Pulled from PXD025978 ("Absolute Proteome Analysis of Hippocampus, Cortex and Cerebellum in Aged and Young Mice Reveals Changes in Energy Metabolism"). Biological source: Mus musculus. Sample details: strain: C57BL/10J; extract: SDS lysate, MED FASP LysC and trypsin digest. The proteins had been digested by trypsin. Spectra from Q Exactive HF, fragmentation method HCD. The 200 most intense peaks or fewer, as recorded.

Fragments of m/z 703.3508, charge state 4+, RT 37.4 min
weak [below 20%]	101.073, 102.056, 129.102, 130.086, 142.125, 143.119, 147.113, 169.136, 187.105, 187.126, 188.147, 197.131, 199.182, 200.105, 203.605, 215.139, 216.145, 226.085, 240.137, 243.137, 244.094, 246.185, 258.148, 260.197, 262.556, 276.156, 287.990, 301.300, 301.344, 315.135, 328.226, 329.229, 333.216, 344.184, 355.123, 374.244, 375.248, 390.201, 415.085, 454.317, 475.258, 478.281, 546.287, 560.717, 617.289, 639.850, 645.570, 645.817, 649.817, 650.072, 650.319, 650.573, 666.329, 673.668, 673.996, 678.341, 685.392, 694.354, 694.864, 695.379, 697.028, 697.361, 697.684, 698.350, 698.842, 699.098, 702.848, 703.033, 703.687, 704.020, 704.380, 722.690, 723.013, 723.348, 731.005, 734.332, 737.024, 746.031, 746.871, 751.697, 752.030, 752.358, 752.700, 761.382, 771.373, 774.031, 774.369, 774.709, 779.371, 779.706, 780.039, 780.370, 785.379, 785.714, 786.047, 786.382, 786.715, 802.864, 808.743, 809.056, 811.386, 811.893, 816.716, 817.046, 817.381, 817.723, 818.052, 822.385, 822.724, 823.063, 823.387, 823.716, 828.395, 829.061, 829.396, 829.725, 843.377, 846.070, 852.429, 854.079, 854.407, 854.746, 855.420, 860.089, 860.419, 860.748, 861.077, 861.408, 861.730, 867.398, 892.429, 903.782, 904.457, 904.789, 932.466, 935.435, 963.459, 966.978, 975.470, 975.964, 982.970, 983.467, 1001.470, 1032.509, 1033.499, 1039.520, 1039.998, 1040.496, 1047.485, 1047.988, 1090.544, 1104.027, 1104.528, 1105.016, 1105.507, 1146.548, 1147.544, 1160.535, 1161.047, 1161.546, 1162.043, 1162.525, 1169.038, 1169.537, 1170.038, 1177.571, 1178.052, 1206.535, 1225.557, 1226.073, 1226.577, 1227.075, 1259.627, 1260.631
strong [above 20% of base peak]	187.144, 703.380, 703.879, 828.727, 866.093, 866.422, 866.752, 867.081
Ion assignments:
imm(E) 102.056
y1-H2O 129.102
y1-NH3 130.086
y1 147.113
a2 187.144
a2 isotope 188.147
b2-H2O 197.131
b2 215.139
b2 isotope 216.145
EN-H2O internal 226.085
LE internal 243.137
EN internal 244.094
y2-H2O 258.148
y2 276.156
b3 328.226
b3 isotope 329.229
LET internal 344.184
y3 390.201
y21^4+ 649.817
y21^4+ isotope 650.072
y21^4+ 2nd isotope 650.319
y21^4+ 3rd isotope 650.573
y11^2+ 666.329
y16^3+ 673.668
precursor-H2O^4+ 698.842
precursor-NH3^4+ 699.098
y17^3+ 722.690
y6 734.332
y18^3+ 751.697
y18^3+ isotope 752.030
y18^3+ 2nd isotope 752.358
y19^3+ 785.379
y19^3+ isotope 785.714
y19^3+ 2nd isotope 786.047
y19^3+ 3rd isotope 786.382
y20^3+ 828.395
y20^3+ isotope 828.727
y20^3+ 2nd isotope 829.061
y20^3+ 3rd isotope 829.396
y21^3+ 866.093
y21^3+ isotope 866.422
y21^3+ 2nd isotope 866.752
y21^3+ 3rd isotope 867.081
y22^3+ 903.782
y15-H2O^2+ 932.466
y8 975.470
y16-NH3^2+ 1001.470
b9-H2O 1039.520
y9 1104.528
y19-NH3^2+ 1169.038
y19-NH3^2+ isotope 1169.537
y19-NH3^2+ 2nd isotope 1170.038
y19^2+ 1177.571
b21-NH3^2+ 1259.627
Potential peptides:
1) TILETSFHQHRERAEQLSQENEK, probability 99%
Calculated monoisotopic mass: 2809.3743 Da; Error: -0.1 ppm; Intensity explained: 56%